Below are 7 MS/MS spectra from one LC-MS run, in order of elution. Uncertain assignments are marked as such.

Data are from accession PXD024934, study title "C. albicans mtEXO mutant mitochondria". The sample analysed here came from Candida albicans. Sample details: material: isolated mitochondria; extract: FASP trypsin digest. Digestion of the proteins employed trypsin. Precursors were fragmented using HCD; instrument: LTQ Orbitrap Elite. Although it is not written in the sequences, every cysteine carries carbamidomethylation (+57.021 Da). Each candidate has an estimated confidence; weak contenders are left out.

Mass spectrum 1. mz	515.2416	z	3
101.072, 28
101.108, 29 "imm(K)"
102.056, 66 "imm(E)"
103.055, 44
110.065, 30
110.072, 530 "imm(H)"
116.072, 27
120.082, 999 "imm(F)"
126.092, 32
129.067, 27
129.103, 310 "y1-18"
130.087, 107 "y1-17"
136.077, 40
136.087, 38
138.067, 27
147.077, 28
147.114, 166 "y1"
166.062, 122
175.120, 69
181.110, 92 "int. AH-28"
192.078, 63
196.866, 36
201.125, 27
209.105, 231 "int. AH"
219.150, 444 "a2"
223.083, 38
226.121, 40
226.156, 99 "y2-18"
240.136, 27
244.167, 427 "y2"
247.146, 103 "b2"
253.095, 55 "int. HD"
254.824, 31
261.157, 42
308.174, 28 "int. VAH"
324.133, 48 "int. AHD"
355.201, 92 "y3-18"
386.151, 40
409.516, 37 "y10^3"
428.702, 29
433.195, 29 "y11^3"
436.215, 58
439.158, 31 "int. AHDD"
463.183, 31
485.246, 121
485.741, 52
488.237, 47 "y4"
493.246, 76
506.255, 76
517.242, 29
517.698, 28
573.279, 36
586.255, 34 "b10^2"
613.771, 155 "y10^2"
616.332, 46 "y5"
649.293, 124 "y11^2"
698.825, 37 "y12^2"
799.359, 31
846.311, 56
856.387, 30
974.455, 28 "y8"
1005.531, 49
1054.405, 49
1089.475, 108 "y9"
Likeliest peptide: FVAHDDNEKDEPK
Confidence in the match: 99%

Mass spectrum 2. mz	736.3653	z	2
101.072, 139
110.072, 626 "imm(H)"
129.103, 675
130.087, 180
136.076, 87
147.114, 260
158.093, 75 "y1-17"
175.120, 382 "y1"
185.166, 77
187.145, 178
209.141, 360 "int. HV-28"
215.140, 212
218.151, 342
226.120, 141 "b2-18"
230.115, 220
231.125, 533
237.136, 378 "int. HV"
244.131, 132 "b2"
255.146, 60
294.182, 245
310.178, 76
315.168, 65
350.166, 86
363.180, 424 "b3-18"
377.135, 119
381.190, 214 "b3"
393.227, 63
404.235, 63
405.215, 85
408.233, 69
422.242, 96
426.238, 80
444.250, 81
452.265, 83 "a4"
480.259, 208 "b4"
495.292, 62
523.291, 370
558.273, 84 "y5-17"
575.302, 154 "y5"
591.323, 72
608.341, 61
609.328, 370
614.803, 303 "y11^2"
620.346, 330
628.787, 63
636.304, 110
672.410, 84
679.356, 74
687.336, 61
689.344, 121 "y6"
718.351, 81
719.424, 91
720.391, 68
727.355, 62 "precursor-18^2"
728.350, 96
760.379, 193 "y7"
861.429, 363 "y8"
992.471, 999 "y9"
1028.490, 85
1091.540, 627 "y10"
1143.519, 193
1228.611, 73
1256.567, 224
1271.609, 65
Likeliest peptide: DKHVMTANPATMR
Confidence in the match: 99%

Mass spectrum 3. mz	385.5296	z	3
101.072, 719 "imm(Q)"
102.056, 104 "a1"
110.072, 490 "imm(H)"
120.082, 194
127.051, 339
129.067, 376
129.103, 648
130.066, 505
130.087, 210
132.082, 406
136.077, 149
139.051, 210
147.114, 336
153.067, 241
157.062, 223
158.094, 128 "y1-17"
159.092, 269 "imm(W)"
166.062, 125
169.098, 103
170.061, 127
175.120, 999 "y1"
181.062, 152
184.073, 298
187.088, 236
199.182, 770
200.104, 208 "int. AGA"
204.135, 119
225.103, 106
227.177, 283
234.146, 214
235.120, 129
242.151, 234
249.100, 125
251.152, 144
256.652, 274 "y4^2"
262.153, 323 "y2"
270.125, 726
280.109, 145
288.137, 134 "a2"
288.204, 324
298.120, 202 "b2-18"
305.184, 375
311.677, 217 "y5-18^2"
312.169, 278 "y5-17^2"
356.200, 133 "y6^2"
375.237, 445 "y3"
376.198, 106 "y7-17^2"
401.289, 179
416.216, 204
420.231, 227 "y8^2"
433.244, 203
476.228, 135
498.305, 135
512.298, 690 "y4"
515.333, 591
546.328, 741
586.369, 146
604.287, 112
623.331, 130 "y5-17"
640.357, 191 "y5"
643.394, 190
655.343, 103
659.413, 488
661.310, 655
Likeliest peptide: EWAGAQHLSR
Confidence in the match: 99%

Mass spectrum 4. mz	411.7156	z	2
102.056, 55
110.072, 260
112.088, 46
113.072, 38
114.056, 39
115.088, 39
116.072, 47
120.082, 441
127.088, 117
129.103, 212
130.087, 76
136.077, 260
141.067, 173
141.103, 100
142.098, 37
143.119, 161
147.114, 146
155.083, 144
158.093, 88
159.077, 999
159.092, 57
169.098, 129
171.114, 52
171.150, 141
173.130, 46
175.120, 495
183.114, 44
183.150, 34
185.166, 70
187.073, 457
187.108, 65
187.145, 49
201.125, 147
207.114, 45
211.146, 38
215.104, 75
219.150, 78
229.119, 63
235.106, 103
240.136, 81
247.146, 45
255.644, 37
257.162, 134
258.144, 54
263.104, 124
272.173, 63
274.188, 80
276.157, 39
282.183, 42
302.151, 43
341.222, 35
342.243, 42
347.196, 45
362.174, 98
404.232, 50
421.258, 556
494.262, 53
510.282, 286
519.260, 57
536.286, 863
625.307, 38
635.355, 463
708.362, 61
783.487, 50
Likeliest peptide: unassigned

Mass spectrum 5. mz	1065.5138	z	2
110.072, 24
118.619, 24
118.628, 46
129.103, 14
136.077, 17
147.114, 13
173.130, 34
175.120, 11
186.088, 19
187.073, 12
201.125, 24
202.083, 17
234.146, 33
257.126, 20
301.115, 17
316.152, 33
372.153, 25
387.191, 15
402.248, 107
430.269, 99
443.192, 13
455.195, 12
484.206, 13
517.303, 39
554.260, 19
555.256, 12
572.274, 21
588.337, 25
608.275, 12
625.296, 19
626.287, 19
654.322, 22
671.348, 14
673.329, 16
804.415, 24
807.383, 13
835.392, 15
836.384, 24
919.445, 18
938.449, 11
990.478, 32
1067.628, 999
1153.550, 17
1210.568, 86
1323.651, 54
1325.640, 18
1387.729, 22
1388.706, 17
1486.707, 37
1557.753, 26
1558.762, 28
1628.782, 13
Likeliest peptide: no confident match
Seems to contain ions of: TVDANAAYLGYADSEASPVSK (2+, m/z 1065.01): y1 147.114 | b2 201.125 | y2 234.146 | b3 316.152 | y4 430.269 | y6 588.337 | y8 804.415 | y10 990.478 | b12 1210.568 | y13 1323.651 | y14 1486.707 | y15 1557.753 | y16 1628.782

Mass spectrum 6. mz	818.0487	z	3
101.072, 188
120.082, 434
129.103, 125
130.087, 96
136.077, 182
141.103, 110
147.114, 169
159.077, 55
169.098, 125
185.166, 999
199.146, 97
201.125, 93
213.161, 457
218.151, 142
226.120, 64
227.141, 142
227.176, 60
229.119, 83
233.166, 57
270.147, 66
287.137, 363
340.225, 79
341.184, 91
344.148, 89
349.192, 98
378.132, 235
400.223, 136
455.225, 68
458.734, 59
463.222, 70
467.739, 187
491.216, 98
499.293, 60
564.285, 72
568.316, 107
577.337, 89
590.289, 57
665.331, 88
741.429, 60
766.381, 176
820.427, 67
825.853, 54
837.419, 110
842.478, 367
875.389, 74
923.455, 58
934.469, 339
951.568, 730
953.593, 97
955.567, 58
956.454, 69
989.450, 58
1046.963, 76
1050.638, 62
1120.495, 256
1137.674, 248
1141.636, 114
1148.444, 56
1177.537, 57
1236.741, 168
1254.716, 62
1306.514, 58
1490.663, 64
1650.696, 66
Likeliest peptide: no reliable match

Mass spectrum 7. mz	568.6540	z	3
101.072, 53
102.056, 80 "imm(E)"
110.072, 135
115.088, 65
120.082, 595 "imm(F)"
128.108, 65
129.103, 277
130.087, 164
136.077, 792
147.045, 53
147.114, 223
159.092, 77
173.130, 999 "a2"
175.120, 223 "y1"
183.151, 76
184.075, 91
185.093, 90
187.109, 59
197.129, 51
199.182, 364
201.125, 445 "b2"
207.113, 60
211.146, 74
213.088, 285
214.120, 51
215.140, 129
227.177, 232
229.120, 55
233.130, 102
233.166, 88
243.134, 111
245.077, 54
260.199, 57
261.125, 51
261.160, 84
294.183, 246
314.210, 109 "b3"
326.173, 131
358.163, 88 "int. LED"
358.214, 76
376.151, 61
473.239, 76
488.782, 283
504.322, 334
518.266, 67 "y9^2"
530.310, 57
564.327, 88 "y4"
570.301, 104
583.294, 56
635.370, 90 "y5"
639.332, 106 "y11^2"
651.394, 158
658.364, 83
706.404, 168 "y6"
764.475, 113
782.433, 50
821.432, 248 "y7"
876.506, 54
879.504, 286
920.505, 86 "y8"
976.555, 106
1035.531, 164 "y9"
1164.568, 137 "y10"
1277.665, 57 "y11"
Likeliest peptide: SILLLEDVDAAFNKR
Confidence in the match: 99%